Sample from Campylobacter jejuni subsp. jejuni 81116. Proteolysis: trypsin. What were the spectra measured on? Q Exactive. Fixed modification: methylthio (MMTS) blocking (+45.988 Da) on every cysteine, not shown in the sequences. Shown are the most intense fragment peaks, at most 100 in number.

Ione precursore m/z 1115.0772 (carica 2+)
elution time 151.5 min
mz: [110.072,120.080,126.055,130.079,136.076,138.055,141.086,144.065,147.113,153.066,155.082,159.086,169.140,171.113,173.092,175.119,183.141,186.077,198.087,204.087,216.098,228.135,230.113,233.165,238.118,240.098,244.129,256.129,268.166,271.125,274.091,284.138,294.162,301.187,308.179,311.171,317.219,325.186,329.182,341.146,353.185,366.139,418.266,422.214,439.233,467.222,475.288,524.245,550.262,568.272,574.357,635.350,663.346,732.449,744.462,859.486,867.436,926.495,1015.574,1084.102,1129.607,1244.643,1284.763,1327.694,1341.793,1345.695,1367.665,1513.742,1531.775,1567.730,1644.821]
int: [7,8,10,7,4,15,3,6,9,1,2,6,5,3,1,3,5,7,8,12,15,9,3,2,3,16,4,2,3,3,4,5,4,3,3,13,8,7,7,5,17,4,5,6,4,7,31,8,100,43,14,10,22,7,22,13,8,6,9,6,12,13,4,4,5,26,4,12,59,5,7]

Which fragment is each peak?
147.113 = y(1), 317.219 = y(3), 418.266 = y(4), 475.288 = y(5), 574.357 = y(6), 744.462 = y(8), 859.486 = y(9), 1015.574 = y(11), 1244.643 = y(13), 1345.695 = y(14), 1531.775 = y(15), 1327.694 = y(14)-H2O, 240.098 = b(2)-NH3, 353.185 = b(3)-NH3, 467.222 = b(4)-NH3, 568.272 = b(5)-NH3, 867.436 = b(7)-NH3, 171.113 = int(GL), 198.087 = int(NT-H2O), 216.098 = int(NT), 228.135 = int(LN), 311.171 = int(LNT-H2O), 329.182 = int(LNT)

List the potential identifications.
QQLNTIWTDNGVDGLVGTGIK
Certainty: high

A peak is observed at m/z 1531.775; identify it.
The m/z 1531.775 peak is y(15), meaning the last 15 residues (WTDNGVDGLVGTGIK), charge 1+.

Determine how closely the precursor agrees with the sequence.
The theoretical value, m/z 1115.0791, yields a relative error of -1.7 ppm.

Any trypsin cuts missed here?
Missed cleavages: none.